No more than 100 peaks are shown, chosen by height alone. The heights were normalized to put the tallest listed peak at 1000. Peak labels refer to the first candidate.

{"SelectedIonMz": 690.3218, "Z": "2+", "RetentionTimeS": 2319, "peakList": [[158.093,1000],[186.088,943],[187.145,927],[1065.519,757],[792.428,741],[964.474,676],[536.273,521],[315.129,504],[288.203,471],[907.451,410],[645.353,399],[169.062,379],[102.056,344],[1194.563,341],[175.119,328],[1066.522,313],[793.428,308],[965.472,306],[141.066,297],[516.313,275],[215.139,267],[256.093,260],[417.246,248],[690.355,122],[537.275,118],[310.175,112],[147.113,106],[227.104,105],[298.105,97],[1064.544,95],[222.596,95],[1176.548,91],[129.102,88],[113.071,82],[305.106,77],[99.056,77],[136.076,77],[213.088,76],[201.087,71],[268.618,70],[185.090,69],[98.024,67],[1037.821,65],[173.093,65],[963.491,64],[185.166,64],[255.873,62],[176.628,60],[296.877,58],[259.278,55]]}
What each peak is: 175.119 (y1 +R), 288.203 (y2 +I), 417.246 (y3 +E), 516.313 (y4 +V), 645.353 (y5 +E), 792.428 (y6 +F), 907.451 (y7 +N[Deamidated]), 964.474 (y8 +G), 1065.519 (y9 +T), 1194.563 (y10 +E), 186.088 (b2 +NA), 315.129 (b3 +E), 1176.548 (y10-H2O), 169.062 (b2-NH3), 298.105 (b3-NH3), 158.093 (a2), 173.093 (int. AE-CO), 201.087 (int. AE), 102.056 (immonium E), 793.428 (y6 M+1), 965.472 (y8 M+1), 1066.522 (y9 M+1)
Candidate sequences:
1) NAETGN[Deamidated]FEVEIR - 0.99
Modified residues: deamidation on N6 | Formula: C58H90N16O23 | Calculated monoisotopic mass: 1378.6365 Da | Precursor error: -5.4 ppm | Matched intensity: 69% | Backbone bonds with an ion: 10 of 11 | Source protein: Large ribosomal subunit protein uL6 alpha-beta domain-containing protein (SMACR_04274, A0A8S9A2S4) | Residues: 106-117 | Stretches of unproven order: N1-A2

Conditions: Sample: Sordaria macrospora. Sample conditions: genotype: wild type; medium: SWG medium. Protein cleavage by trypsin. The instrument in this experiment was Q Exactive HF; ions were fragmented by HCD.